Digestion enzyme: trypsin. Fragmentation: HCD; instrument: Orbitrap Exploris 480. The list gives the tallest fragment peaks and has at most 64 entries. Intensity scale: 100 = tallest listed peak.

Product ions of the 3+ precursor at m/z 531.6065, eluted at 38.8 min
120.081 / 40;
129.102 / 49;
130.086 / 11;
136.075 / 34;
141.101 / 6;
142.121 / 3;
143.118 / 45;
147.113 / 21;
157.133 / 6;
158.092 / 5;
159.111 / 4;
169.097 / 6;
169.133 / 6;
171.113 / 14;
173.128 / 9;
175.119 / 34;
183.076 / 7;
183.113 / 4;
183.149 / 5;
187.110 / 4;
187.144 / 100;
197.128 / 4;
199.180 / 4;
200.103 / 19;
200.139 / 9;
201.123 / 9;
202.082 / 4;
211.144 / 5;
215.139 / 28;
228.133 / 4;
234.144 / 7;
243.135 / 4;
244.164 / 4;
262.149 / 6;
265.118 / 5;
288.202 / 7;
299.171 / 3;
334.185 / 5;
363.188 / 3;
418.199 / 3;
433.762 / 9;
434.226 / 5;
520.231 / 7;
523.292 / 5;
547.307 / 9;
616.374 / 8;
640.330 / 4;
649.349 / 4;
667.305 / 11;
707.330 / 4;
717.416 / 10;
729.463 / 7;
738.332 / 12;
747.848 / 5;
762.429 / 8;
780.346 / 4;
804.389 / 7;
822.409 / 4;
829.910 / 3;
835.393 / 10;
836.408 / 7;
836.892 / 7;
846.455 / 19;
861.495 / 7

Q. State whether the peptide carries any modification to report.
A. No, none to report.

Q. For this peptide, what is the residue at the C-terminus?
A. It is arginine (R).

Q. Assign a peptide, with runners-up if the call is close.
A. AKFPLNSPAFEESR
Estimated probability: 99%
Lower-ranked matches: none found

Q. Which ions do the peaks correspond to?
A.
175.12 → y1
262.15 → y2
520.23 → y4
667.31 → y5
738.33 → y6
835.39 → y7
418.20 → y7^2
200.14 → b2
158.09 → y1-17
183.11 → b2-17
120.08 → imm(F)
Likely co-fragmented peptide: TLEGLIAESK, charge 2, m/z 530.80; its peaks: y1 147.11, b2 215.14, y2 234.14, y3 363.19, y4 434.23, y5 547.31, y7 717.42, y8 846.46